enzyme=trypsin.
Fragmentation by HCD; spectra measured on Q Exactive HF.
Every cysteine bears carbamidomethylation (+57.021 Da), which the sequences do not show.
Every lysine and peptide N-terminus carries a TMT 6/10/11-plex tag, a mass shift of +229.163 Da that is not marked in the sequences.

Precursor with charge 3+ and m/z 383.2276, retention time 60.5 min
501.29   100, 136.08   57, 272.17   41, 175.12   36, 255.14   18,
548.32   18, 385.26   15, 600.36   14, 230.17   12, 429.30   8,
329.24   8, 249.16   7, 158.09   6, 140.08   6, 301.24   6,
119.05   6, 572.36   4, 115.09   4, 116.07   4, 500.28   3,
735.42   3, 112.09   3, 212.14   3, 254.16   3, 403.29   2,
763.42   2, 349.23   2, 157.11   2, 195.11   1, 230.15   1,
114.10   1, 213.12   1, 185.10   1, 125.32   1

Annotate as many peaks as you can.
175.12 = y1 | 272.17 = y2 | 385.26 = y3 | 548.32 = y4 | 329.24 = b1 | 501.29 = b3 | 600.36 = b4 | 763.42 = b5 | 157.11 = y1-H2O | 158.09 = y1-NH3 | 254.16 = y2-H2O | 255.14 = y2-NH3 | 301.24 = a1 | 572.36 = a4 | 735.42 = a5 | 112.09 = immonium R-NH3 | 136.08 = immonium Y | 230.17 = cleaved tag

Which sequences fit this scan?
VGDVYIPR
How sure: 99%

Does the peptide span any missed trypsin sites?
No missed sites.